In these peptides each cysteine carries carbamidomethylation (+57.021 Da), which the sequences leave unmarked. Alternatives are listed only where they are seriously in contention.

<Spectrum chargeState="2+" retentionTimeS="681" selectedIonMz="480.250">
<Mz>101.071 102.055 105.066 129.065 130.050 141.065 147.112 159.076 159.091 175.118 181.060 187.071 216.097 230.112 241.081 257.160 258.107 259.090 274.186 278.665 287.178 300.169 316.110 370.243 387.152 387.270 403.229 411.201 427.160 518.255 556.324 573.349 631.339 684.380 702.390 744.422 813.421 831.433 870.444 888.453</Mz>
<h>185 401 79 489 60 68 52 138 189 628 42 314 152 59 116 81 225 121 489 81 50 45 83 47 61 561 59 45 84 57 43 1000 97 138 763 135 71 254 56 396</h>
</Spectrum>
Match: AGEEWLVR, confident
Molecular formula: C43H66N12O13
Share of listed intensity explained: 88%
Backbone bonds with an ion: 7 of 7
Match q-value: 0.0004
Protein's organism: Dictyostelium discoideum
Order not fixed by the main ion series: none
Peak annotations:
ion	m/z
a2	101.07
Imm-E	102.06
b2	129.07
int. GE-CO	159.08
Imm-W	159.09
y1	175.12
int. GE	187.07
a3	230.11
int. EE-H2O	241.08
y2-NH3	257.16
b3	258.11
int. EE	259.09
y2	274.19
y4-NH3²⁺	278.67
y4²⁺	287.18
int. WL	300.17
int. GEE	316.11
y3-NH3	370.24
b4	387.15
y3	387.27
y4-NH3	556.32
y4	573.35
y5-H2O	684.38
y5	702.39
y6-H2O	813.42
y6	831.43
y7-H2O	870.44
y7	888.45

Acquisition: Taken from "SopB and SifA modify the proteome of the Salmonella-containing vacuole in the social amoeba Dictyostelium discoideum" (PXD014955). Organisms in this study: Dictyostelium discoideum and Salmonella enterica subsp. enterica serovar Typhimurium str. 14028S. Conditions of this sample: fraction: gel slice 3. Digestion protease: trypsin. Mass spectrometer: Q Exactive. Fragmentation method: HCD.